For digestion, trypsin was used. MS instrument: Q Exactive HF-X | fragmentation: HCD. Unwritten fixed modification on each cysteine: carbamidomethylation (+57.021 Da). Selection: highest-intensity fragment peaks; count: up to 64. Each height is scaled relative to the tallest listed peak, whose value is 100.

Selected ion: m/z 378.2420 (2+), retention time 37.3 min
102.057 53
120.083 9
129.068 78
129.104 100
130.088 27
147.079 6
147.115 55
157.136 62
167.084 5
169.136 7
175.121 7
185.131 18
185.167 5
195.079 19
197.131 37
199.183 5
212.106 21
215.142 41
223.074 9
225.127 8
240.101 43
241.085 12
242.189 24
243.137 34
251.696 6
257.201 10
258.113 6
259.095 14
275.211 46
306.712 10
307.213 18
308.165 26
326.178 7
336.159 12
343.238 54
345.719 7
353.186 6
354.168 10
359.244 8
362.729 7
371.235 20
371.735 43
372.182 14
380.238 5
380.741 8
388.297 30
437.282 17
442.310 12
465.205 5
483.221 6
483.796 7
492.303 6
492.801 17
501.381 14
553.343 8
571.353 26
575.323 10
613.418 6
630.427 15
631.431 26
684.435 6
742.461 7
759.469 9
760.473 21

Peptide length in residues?
Number of residues: 7.

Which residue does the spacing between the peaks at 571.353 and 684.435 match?
The peaks are 113.082 apart, matching leucine or isoleucine (L/I) with residue mass 113.084.

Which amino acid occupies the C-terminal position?
Lysine, written K.

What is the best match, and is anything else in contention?
ALEVPVK
Confidence: 99%

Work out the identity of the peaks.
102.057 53 imm. E
120.083 9 ?
129.068 78 ?
129.104 100 y1-H2O
130.088 27 y1-NH3
147.079 6 ?
147.115 55 y1
157.136 62 a2
167.084 5 ?
169.136 7 ?
175.121 7 ?
185.131 18 b2
185.167 5 ?
195.079 19 ?
197.131 37 ?
199.183 5 ?
212.106 21 ?
215.142 41 ?
223.074 9 ?
225.127 8 ?
240.101 43 ?
241.085 12 ?
242.189 24 ?
243.137 34 ?
251.696 6 ?
257.201 10 ?
258.113 6 ?
259.095 14 ?
275.211 46 ?
306.712 10 ?
307.213 18 ?
308.165 26 EVP-H2O internal
326.178 7 EVP internal
336.159 12 ?
343.238 54 y3
345.719 7 ?
353.186 6 ?
354.168 10 ?
359.244 8 ?
362.729 7 ?
371.235 20 ?
371.735 43 ?
372.182 14 ?
380.238 5 ?
380.741 8 ?
388.297 30 ?
437.282 17 ?
442.310 12 y4
465.205 5 ?
483.221 6 ?
483.796 7 ?
492.303 6 ?
492.801 17 ?
501.381 14 ?
553.343 8 y5-H2O
571.353 26 y5
575.323 10 ?
613.418 6 ?
630.427 15 ?
631.431 26 ?
684.435 6 y6
742.461 7 ?
759.469 9 ?
760.473 21 ?
Likely also present: EQLEEIIKK [z=3] - b2 258.113, y2 275.211, y3 388.297, y4 501.381, y5 630.427, y6 759.469